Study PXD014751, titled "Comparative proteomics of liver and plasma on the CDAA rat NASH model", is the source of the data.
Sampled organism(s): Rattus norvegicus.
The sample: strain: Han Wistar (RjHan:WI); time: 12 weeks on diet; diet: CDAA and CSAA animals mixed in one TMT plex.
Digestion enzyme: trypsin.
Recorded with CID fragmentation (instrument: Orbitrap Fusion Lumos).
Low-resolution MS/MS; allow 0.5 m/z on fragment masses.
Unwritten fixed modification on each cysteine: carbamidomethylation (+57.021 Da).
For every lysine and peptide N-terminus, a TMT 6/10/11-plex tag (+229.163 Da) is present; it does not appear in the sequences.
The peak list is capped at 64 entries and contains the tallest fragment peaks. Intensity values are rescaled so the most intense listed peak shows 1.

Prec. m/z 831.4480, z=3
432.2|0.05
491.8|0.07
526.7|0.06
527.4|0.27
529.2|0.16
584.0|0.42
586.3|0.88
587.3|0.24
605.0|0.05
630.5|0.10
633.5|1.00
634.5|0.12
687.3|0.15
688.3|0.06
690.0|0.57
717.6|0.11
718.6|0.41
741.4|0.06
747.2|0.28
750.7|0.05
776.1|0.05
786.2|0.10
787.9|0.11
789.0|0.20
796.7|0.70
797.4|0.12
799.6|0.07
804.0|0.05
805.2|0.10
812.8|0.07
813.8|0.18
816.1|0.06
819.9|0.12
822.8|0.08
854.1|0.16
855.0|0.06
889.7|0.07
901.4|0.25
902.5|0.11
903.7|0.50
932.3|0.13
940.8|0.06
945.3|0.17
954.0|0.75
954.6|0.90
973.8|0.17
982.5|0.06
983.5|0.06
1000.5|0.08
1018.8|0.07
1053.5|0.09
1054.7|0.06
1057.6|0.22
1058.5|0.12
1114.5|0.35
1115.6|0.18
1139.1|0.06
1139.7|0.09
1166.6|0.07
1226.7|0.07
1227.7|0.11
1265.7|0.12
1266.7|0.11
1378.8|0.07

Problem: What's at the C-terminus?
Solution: Y (tyrosine).

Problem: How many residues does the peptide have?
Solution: 22 residues in total.

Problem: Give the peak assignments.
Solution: y3 = 432.2; y4 = 529.2; y5 = 586.3; y6 = 687.3; y8 = 901.4; y9 = 1000.5; y10 = 1057.6; y11 = 1114.5; y12 = 1227.7; y17²⁺ = 819.9; b4 = 741.4; b8 = 1053.5; b8²⁺ = 527.4; b9 = 1166.6; b9²⁺ = 584.0; b10 = 1265.7; b10²⁺ = 633.5; b11 = 1378.8; b11²⁺ = 690.0; b12²⁺ = 718.6; b14²⁺ = 796.7; b15²⁺ = 854.1; b16²⁺ = 903.7; b17²⁺ = 954.0; b13²⁺ or y15-H2O²⁺ = 747.2; y5+i = 587.3; y6+i = 688.3; y8+i = 902.5; b8+i = 1054.7; y10+i = 1058.5; y11+i = 1115.6; b10+i = 1266.7

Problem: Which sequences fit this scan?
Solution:
1) YQGYIGAALVLGGVDVTGPHLY: 99%